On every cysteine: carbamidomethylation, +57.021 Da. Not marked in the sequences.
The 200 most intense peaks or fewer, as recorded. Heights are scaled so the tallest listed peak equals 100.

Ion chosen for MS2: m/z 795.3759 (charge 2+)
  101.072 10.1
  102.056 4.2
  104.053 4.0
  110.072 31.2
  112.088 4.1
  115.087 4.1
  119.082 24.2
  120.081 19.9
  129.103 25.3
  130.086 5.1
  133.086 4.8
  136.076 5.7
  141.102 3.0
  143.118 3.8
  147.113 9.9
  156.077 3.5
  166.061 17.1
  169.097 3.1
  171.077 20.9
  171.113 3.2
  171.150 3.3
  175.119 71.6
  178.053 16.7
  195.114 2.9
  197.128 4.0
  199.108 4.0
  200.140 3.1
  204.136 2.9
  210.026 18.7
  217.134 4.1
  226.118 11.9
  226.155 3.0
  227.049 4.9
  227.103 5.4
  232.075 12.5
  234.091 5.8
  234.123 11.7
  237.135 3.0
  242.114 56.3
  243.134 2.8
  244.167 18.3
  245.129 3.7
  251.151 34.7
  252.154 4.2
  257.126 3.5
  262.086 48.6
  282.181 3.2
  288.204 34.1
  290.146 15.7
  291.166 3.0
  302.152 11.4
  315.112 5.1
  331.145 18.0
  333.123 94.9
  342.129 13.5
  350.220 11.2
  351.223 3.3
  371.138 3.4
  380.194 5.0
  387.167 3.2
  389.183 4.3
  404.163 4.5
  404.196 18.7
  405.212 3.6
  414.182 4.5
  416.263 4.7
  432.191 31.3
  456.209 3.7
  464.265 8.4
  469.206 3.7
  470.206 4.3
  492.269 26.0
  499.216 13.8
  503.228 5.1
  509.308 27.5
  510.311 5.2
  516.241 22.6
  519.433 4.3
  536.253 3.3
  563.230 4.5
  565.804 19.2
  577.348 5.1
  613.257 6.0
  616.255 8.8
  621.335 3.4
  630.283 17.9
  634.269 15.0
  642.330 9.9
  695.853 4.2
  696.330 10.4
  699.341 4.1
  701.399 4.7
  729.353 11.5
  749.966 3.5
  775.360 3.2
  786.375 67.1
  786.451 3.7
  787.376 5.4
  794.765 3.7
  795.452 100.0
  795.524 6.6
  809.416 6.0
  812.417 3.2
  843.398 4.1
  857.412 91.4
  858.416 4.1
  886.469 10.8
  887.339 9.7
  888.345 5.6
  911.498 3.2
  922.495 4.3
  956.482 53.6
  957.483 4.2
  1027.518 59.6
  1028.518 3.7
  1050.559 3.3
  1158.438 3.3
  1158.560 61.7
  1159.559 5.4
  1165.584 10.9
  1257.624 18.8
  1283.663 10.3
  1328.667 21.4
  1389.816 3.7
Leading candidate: TCAVMAVAGVNPEDR, almost certain, 99%
Modified residues: only the fixed ones | Chemical formula: C64H108N20O23S2 | Calculated mass: 1588.7338 Da | Precursor mass error: +2.2 ppm | Observed mass: 1588.737 Da
Fragment ions:
  333.12 b3
  857.41 y8
  175.12 y1
  786.38 y7
  1158.56 y11
  1027.52 y10
  956.48 y9
  262.09 b2
  432.19 b4
  516.24 y4
  1328.67 y13
  1257.62 y12
  404.20 a4
  331.15 int(CAV)
  630.28 y5
  290.15 y2
  634.27 b6
  499.22 y4-NH3
  342.13 int(PED)
  232.08 int(CA)
  729.35 y6
  302.15 int(AVM)
  616.26 b6-H2O
  613.26 y5-NH3
  234.09 a2
  787.38 y7 isotope
  1159.56 y11 isotope
  227.10 int(PE)
  315.11 b3-H2O
  563.23 b5
  414.18 b4-H2O
  957.48 y9 isotope
  102.06 imm E
  112.09 imm R-NH3
  858.42 y8 isotope
  104.05 imm M
  199.11 int(PE-CO)
  143.12 int(AV-CO)
  1028.52 y10 isotope
  171.11 int(AV)

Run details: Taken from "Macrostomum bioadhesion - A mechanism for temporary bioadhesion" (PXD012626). Sample source (organism): Macrostomum lignano. Sample details: strain: DV1; material: tail tissue; extract: deglycosylated. Digestion enzyme: trypsin. Fragmentation by HCD; spectra measured on Q Exactive.